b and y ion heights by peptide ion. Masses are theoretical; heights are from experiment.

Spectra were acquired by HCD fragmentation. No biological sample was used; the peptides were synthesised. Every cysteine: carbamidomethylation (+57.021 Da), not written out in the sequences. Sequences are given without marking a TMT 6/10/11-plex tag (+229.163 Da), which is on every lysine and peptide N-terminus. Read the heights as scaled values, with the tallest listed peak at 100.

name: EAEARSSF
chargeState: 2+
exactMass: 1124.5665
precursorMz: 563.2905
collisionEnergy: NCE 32
mz_array: [166.086, 253.118, 340.150, 359.213, 393.719, 430.250, 437.235, 480.751, 496.251, 559.292, 567.289, 630.330, 696.331, 767.368]
intensity_array: [16, 14, 4, 18, 34, 12, 12, 21, 2, 100, 82, 19, 6, 31]
label: ["y1", "y2", "y3", "b1", "b5++", "b2", "b6++", "b7++", "y4", "b3", "y5", "b4", "y6", "y7"]

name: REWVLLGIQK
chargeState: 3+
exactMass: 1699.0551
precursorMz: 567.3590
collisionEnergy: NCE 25
mz_array: [252.671, 258.161, 309.213, 337.724, 376.276, 394.266, 400.734, 450.808, 457.276, 504.334, 513.819, 542.329, 598.871, 617.418, 662.901, 674.440, 787.524, 800.462, 900.608, 913.546, 1026.630, 1083.651, 1196.735]
intensity_array: [22, 12, 20, 8, 40, 15, 15, 3, 49, 94, 100, 63, 95, 17, 32, 80, 20, 8, 5, 20, 17, 15, 6]
label: ["y2++", "b2++", "y3++", "y4++", "y1", "y5++", "b4++", "y6++", "b5++", "y2", "b6++", "b7++", "b8++", "y3", "b9++", "y4", "y5", "b4", "y6", "b5", "b6", "b7", "b8"]

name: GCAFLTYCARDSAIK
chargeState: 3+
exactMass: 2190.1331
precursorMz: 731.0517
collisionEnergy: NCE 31
mz_array: [287.192, 376.276, 447.222, 459.782, 489.360, 495.301, 518.259, 560.397, 575.316, 647.429, 656.848, 665.328, 707.372, 715.350, 762.456, 763.914, 772.863, 778.412, 816.379, 837.448, 851.898, 872.966, 879.460, 908.440, 952.982, 1042.523]
intensity_array: [15, 100, 15, 5, 27, 15, 20, 20, 8, 59, 9, 34, 31, 28, 42, 22, 67, 37, 6, 24, 16, 22, 37, 32, 23, 20]
label: ["b1", "y1", "b2", "y6++", "y2", "y7++", "b3", "y3", "y8++", "y4", "y9++", "b4", "y10++", "b10++", "y5", "y11++", "b11++", "b5", "b12++", "y12++", "b13++", "y13++", "b6", "b14++", "y14++", "b7"]

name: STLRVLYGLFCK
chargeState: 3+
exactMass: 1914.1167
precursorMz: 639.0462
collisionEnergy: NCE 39
mz_array: [268.657, 317.202, 342.191, 344.221, 376.276, 393.755, 398.733, 418.250, 450.297, 508.775, 531.334, 531.829, 536.306, 560.340, 616.882, 683.375, 687.435, 690.416, 692.902, 749.444, 786.503, 796.459, 799.968, 853.480, 899.588, 1016.544, 1062.651, 1119.672, 1129.628, 1228.696, 1232.756, 1379.825]
intensity_array: [12, 17, 28, 70, 74, 12, 1, 23, 20, 2, 20, 16, 100, 34, 35, 82, 4, 19, 2, 6, 3, 14, 10, 47, 5, 21, 4, 6, 9, 5, 6, 3]
label: ["y2++", "b1", "y3++", "b4++", "y1", "b5++", "y4++", "b2", "b6++", "y6++", "b3", "b7++", "y2", "b8++", "b9++", "y3", "b4", "b10++", "y9++", "y10++", "b5", "y4", "y11++", "y5", "b6", "y6", "b7", "b8", "y7", "y8", "b9", "b10"]

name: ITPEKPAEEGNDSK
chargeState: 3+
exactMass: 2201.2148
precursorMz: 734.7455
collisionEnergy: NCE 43
mz_array: [343.254, 376.276, 444.302, 463.308, 514.331, 541.355, 562.858, 578.335, 598.376, 662.897, 670.397, 692.378, 727.419, 749.399, 766.920, 812.951, 831.441, 878.442, 879.967, 930.491, 1007.484, 1027.655, 1078.521, 1175.574]
intensity_array: [94, 27, 63, 100, 20, 1, 3, 11, 6, 7, 19, 6, 4, 22, 8, 2, 1, 13, 16, 7, 8, 3, 5, 35]
label: ["b1", "y1", "b2", "y2", "b5++", "b3", "b6++", "y3", "b7++", "b8++", "b4", "y4", "b9++", "y5", "y10++", "b11++", "y11++", "y6", "y12++", "y13++", "y7", "b5", "y8", "y9"]

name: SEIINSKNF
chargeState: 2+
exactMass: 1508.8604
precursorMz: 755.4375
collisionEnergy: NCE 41
mz_array: [166.086, 317.202, 446.245, 559.329, 615.877, 637.387, 672.413, 672.898, 724.419, 786.456, 838.462, 873.488, 951.546, 1064.630, 1193.673]
intensity_array: [3, 22, 100, 75, 8, 15, 42, 10, 24, 33, 26, 13, 20, 10, 5]
label: ["y1", "b1", "b2", "b3", "b7++", "y3", "b4", "b8++", "y4", "b5", "y5", "b6", "y6", "y7", "y8"]